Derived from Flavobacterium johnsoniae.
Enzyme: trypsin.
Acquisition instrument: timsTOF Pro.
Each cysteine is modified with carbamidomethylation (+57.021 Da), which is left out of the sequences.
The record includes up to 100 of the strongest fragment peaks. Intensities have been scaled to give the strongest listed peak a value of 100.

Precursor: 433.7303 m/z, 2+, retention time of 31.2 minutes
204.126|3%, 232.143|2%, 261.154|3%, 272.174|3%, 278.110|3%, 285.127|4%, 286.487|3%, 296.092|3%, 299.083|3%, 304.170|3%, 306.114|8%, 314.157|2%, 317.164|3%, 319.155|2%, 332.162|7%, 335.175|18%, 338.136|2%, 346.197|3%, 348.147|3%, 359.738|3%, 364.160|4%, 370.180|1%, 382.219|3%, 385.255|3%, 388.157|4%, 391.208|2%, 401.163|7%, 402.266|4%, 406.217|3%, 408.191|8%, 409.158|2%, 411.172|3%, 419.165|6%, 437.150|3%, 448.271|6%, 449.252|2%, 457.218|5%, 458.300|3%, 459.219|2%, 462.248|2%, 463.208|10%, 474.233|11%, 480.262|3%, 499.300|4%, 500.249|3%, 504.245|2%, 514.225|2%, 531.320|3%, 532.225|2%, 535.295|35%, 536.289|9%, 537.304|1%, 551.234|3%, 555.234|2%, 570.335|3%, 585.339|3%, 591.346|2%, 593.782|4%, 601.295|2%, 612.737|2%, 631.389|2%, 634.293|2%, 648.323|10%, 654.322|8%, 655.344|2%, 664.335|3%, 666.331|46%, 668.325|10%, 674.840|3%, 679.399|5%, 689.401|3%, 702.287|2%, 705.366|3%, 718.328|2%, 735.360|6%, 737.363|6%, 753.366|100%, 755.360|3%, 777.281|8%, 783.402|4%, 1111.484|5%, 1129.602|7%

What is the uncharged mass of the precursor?
A neutral mass of 865.446 Da follows from (m/z − 1.00728) × 2.

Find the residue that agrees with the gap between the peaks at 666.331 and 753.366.
Delta = 87.035; match: serine (S) (residue mass 87.032).

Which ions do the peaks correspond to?
y3 +MGK at 335.175; y5 +SL at 535.295; y6 +M at 666.331; y7 +S at 753.366; b3 +ISM at 332.162; y3-18 at 317.164; y6-18 at 648.323; y7-18 at 735.360; b3-18 at 314.157; a3 at 304.170; internal SMS at 306.114; internal MSLM at 463.208

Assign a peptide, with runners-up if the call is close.
ISMSLMGK
Probability correct: 98%

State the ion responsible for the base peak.
That's y7 at m/z 753.366, in other words the last 7 residues (SMSLMGK), charge 1+.

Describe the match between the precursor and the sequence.
The calculated value is m/z 433.7273, and the resulting error is +6.8 ppm.